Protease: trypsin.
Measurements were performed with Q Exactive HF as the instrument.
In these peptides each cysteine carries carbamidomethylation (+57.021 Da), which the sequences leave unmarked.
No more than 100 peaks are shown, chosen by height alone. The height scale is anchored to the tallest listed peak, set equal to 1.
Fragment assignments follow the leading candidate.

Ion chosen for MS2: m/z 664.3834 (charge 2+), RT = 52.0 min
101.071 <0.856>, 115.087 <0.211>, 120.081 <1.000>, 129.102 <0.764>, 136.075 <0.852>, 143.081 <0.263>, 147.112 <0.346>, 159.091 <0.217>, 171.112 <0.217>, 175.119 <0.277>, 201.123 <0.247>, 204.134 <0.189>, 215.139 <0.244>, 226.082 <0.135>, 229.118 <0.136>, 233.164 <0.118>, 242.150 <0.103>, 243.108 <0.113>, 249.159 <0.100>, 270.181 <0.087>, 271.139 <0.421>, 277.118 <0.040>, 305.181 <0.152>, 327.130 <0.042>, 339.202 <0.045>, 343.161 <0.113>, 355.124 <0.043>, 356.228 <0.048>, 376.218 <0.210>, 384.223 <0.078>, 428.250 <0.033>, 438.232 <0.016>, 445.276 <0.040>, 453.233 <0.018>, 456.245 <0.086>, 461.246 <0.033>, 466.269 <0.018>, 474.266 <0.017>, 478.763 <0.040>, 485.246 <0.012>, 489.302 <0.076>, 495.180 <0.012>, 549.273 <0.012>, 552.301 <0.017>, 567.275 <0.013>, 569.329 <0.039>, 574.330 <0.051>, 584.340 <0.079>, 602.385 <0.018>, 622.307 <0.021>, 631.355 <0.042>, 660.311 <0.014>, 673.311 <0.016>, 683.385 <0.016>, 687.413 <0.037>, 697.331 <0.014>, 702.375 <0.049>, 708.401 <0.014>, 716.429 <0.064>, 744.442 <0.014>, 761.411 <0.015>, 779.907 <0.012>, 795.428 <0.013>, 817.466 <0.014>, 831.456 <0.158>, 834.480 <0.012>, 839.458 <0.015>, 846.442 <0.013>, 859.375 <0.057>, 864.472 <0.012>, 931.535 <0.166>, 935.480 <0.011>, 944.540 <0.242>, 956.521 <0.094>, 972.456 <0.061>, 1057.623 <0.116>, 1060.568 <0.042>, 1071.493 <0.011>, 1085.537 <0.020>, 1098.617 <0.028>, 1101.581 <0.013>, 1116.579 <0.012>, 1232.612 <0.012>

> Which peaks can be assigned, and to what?
147.112: y1
204.134: y2
305.181: y3
376.218: y4
489.302: y5
602.385: y6
716.429: y7
831.456: y8
944.540: y9
1057.623: y10
143.081: b2
271.139: b3
384.223: b4
839.458: b8
129.102: y1-H2O
584.340: y11-H2O 2+
115.087: a2
356.228: a4
343.161: internal LDN
456.245: internal ILDN
101.071: imm(Q)

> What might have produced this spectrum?
AAQILDNLIATGK
Confidence: very high

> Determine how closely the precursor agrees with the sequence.
Calculated m/z: 664.3826; error: +1.2 ppm.

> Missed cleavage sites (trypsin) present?
No, none.

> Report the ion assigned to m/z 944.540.
m/z 944.540 is due to y9, that is, the last 9 residues (LDNLIATGK), charge 1+.

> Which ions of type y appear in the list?
y1, y2, y3, y4, y5, y6, y7, y8, y9 and y10.